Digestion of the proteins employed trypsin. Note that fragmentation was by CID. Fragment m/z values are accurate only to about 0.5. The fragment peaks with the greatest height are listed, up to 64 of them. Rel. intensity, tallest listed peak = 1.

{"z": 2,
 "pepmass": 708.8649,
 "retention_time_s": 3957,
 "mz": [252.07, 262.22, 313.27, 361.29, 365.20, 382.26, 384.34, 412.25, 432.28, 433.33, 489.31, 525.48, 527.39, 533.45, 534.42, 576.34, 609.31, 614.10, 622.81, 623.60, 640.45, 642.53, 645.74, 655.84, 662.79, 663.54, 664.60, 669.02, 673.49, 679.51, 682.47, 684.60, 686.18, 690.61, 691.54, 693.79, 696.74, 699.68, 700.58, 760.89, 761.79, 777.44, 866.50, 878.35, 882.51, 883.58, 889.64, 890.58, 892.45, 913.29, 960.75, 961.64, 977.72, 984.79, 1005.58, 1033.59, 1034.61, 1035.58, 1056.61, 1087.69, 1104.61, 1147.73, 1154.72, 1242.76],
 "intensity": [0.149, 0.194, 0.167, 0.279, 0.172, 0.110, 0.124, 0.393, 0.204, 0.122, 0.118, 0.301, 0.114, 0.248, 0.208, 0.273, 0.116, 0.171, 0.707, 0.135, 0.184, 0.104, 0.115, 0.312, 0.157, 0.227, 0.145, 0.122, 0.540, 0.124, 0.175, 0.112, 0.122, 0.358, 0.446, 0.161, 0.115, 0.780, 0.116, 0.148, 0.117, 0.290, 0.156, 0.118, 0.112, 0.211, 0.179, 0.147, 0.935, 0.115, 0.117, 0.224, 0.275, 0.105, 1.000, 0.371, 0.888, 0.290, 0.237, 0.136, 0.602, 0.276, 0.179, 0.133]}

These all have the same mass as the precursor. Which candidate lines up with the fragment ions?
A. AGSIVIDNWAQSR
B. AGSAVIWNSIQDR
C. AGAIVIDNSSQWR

Candidate C. b and y ions matched in the spectrum: 4 for A, 2 for B and 16 for C.

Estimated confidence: 99%
Annotated peaks: 361.29 y2; 489.31 y3; 576.34 y4; 777.44 y6; 892.45 y7; 1005.58 y8; 1104.61 y9; 673.49 y12^2; 313.27 b4; 412.25 b5; 525.48 b6; 640.45 b7; 1056.61 b11; 1242.76 b12; 384.34 a5; 699.68 p-H2O^2